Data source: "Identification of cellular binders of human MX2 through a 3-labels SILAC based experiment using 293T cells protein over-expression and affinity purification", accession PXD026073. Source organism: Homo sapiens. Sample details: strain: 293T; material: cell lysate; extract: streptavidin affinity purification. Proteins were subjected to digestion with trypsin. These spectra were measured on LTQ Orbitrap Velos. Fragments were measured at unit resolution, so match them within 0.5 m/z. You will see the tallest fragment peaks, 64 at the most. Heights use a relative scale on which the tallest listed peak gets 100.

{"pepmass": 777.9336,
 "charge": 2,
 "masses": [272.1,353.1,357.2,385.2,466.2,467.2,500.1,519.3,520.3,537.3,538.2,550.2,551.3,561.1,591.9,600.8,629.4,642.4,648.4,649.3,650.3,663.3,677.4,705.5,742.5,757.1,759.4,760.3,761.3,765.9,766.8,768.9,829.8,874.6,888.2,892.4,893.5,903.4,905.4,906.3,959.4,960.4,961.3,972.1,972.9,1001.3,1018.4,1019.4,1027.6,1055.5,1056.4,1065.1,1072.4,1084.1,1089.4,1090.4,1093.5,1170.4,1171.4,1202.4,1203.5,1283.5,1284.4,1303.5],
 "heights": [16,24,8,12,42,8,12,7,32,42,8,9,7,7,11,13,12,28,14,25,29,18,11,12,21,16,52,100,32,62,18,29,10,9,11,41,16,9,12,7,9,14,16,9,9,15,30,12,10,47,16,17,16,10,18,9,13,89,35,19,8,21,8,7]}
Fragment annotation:
353.1  y(3)
466.2  y(4)
537.3  y(5)
650.3  y(6)
892.4  y(8)
1055.5  y(9)
1170.4  y(10)
1283.5  y(11)
642.4  y(11)^2
272.1  b(3)
385.2  b(4)
500.1  b(5)
663.3  b(6)
905.4  b(8)
1018.4  b(9)
1089.4  b(10)
1202.4  b(11)
1303.5  b(12)
888.2  b(8)-17
1001.3  b(9)-17
1072.4  b(10)-17
357.2  a(4)
768.9  precursor-18^2
467.2  y(4) M+1
538.2  y(5) M+1
893.5  y(8) M+1
906.3  b(8) M+1
1019.4  b(9) M+1
1056.4  y(9) M+1
1090.4  b(10) M+1
1171.4  y(10) M+1
1203.5  b(11) M+1
1284.4  y(11) M+1
Proposed peptide: TGLIDYNQLALTAR[Label:13C(6)]
ID confidence: 0.99
Modified residues: a heavy SILAC label on R14
Formula: C62[13C]6H113N19O22
Mass error: +1.1 ppm
Matched intensity: 54%
Protein: Serine hydroxymethyltransferase, mitochondrial (SHMT2, P34897)
Location: 201-214
Organism: Homo sapiens